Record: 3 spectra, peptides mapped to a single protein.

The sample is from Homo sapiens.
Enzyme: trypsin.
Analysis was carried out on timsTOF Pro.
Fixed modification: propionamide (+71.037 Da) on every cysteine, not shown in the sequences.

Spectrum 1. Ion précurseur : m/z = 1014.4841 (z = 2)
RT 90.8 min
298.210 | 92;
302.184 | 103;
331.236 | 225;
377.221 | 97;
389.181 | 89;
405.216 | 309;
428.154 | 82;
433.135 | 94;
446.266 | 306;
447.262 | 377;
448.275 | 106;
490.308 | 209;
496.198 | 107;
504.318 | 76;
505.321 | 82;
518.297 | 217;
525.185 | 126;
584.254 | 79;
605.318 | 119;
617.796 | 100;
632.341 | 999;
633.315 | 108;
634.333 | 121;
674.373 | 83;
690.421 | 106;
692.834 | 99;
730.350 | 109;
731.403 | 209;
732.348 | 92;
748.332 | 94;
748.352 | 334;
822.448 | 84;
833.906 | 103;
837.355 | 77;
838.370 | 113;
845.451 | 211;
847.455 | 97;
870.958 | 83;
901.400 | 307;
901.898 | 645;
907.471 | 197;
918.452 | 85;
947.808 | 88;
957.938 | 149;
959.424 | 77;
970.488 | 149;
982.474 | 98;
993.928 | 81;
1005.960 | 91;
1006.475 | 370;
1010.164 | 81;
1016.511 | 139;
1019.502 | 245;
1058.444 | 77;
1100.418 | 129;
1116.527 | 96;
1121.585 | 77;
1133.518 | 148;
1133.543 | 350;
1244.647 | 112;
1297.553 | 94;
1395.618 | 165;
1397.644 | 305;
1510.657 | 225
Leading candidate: LLAGYDDFNCNVWDALK
Assignment confidence: very high, 99%
Fragment assignments: 298.210 = b3 | 331.236 = y3 | 405.216 = LAGY internal | 446.266 = y4 | 518.297 = b5 | 632.341 = y5 | 633.315 = b6 | 730.350 = b7-H2O | 731.403 = y6 | 748.352 = b7 | 837.355 = y13++ | 845.451 = y7 | 901.400 = y15++ | 901.898 = y15++ M+1 | 957.938 = y16++ | 1005.960 = parent-NH3++ | 1019.502 = y8 | 1116.527 = y9-NH3 | 1133.543 = y9 | 1297.553 = b11 | 1395.618 = y11 | 1510.657 = y12

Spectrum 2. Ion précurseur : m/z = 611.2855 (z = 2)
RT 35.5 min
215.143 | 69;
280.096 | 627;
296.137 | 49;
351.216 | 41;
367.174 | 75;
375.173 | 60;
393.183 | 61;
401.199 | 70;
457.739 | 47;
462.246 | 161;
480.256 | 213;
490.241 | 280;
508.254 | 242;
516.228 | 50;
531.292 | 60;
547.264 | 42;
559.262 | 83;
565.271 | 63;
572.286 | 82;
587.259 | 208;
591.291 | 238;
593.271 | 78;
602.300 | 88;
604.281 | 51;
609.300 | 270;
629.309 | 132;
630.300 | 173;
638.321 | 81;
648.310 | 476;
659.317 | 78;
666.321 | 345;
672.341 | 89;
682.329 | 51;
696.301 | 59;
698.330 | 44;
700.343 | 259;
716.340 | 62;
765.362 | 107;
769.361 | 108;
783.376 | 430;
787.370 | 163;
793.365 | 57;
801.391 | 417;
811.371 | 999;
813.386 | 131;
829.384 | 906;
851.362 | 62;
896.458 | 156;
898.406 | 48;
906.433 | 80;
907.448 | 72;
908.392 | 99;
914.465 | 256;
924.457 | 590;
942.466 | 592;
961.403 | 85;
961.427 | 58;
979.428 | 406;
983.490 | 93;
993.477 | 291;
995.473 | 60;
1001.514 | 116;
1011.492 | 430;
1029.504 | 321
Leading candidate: ELAGHTGYLSC
Assignment confidence: very high, 99%
Fragment assignments: 215.143 = a2 | 280.096 = y2 | 296.137 = GHT internal | 367.174 = AGHT internal | 375.173 = y3-H2O | 393.183 = y3 | 480.256 = a5 | 490.241 = b5-H2O | 508.254 = b5 | 591.291 = b6-H2O | 609.300 = b6 | 648.310 = b7-H2O | 666.321 = b7 | 696.301 = y6-H2O | 801.391 = a8 | 811.371 = b8-H2O | 829.384 = b8 | 851.362 = y7 | 908.392 = y8 | 924.457 = b9-H2O | 942.466 = b9 | 961.427 = y9-H2O | 979.428 = y9 | 1011.492 = b10-H2O | 1029.504 = b10

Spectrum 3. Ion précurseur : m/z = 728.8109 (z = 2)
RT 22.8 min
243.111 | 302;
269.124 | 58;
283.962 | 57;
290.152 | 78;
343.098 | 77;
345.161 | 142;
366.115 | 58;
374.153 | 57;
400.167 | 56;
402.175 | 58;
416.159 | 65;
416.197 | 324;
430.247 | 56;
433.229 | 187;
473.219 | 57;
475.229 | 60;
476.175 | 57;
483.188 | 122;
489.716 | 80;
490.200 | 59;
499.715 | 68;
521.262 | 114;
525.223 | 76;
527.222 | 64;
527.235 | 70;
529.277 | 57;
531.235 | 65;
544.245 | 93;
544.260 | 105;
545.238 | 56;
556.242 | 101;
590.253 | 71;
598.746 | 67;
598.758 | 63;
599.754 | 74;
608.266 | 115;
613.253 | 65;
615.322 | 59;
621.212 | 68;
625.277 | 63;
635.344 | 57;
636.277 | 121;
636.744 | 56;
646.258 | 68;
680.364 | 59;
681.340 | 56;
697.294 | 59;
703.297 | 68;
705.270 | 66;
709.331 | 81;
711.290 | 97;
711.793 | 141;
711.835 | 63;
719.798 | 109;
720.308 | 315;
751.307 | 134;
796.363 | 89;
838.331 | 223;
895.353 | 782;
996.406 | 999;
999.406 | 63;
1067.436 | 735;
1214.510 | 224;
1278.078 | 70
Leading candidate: GNAFATGSDDATCR
Assignment confidence: very high, 99%
Fragment assignments: 243.111 = b3 | 290.152 = AFA internal | 490.200 = y9-NH3++ | 525.223 = y10-H2O++ | 544.245 = b6-H2O | 545.238 = b6-NH3 | 598.758 = y11-H2O++ | 636.277 = y5 | 719.798 = parent-H2O++ | 720.308 = parent-NH3++ | 751.307 = y6 | 838.331 = y7 | 895.353 = y8 | 996.406 = y9 | 1067.436 = y10 | 1214.510 = y11

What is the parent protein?
Guanine nucleotide-binding protein G(I)/G(S)/G(T) subunit beta-1 (GNB1, P62873).

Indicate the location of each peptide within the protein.
ELAGHTGYLSC (138-148), GNAFATGSDDATCR (238-251), LLAGYDDFNCNVWDALK (285-301).

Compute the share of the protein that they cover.
That is 42 of 340 residues, so 12%.